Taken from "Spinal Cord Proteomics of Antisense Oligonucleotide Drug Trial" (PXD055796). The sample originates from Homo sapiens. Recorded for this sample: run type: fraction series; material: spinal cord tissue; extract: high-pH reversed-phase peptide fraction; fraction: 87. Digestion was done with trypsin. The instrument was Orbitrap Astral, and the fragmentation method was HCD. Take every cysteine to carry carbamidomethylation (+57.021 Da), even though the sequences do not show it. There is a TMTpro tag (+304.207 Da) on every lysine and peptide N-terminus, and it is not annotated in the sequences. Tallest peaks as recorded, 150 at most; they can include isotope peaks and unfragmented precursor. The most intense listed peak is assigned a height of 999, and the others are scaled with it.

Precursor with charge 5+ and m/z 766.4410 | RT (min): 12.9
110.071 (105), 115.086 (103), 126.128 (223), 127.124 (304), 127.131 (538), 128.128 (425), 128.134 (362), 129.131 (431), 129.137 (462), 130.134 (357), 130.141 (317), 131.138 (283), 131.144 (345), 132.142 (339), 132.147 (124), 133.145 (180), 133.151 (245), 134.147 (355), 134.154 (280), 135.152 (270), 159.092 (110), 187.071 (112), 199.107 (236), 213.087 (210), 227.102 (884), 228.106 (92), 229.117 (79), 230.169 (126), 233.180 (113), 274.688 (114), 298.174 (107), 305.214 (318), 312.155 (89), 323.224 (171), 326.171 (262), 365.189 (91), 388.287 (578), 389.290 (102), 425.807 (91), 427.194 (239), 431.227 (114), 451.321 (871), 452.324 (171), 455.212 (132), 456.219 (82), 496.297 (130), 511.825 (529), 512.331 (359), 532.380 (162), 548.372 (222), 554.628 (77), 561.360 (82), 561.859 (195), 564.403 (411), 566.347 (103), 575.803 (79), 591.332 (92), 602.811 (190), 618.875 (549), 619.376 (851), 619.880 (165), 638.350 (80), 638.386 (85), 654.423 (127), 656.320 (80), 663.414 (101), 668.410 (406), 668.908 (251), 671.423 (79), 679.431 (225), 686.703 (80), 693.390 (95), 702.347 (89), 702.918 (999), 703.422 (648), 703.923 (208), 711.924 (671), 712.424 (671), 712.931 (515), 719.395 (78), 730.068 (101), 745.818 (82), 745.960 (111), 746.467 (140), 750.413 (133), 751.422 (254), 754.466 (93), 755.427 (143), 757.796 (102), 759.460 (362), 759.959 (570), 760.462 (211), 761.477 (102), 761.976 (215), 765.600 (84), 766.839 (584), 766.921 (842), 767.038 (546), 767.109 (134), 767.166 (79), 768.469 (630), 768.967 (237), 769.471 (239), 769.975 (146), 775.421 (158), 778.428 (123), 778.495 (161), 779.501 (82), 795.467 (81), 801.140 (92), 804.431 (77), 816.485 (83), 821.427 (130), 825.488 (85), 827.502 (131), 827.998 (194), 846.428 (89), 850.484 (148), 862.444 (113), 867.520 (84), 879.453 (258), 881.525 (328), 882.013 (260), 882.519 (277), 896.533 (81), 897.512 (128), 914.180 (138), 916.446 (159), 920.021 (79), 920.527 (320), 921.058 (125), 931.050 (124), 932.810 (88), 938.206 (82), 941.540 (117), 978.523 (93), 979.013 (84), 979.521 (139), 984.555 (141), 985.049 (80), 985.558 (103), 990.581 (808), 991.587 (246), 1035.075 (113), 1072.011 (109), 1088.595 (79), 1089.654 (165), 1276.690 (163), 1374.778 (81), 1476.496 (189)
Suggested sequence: LKGDVDVSLPEVEGEMKVPDVDIK
How sure: 0.99
Mods: only the fixed ones
Molecular formula: C146[13C]28H291N31[15N]8O52S
Error: -1.6 ppm
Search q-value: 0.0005
Protein's organism: Homo sapiens
Measured neutral mass: 3827.169 Da
Residues whose order the peaks leave open: L1-K2, G3-D4, P10-E11, G14-E15, P19-D20
Marked peaks: y1 (451.321), y2 (564.403), y3 (679.431), y4 (778.495), y6 (990.581), y7 (1089.654), y8^2 (761.477), y11^2 (920.021), y12^2 (984.555), b2^2 (425.807), b4^2 (511.825), b5^2 (561.360), b6^2 (618.875), b7^2 (668.410), b8^2 (711.924), b9^2 (768.469), b11^2 (881.525), b12^2 (931.050), b15^2 (1088.595), b8-H2O^2 (702.918), b9-H2O^2 (759.460), b9-NH3^2 (759.959), internal-SLP (298.174), internal-VPD (312.155), internal-PEV (326.171), internal-PEVE (455.212), internal-MKV (663.414), internal-EMK (693.390), internal-GEMK (750.413), whole tag (305.214), tag reporter (126.128), tag reporter (127.124), tag reporter (127.131), tag reporter (128.128), tag reporter (128.134), tag reporter (129.131), tag reporter (129.137), tag reporter (130.134), tag reporter (130.141), tag reporter (131.138), tag reporter (131.144), tag reporter (132.142), tag reporter (132.147), tag reporter (133.145), tag reporter (133.151), tag reporter (134.147), tag reporter (134.154), tag reporter (135.152), y1 13C (452.324), internal-PEVE 13C (456.219), b4^2 13C (512.331), b7^2 13C (668.908), b8-H2O^2 13C (703.422), b8-H2O^2 13C2 (703.923), b8^2 13C (712.424), b8^2 13C2 (712.931), b9-NH3^2 13C (760.462), b9^2 13C (768.967), b9^2 13C2 (769.471), b9^2 13C3 (769.975), y4 13C (779.501), y12^2 13C (985.049), y12^2 13C2 (985.558), y6 13C (991.587)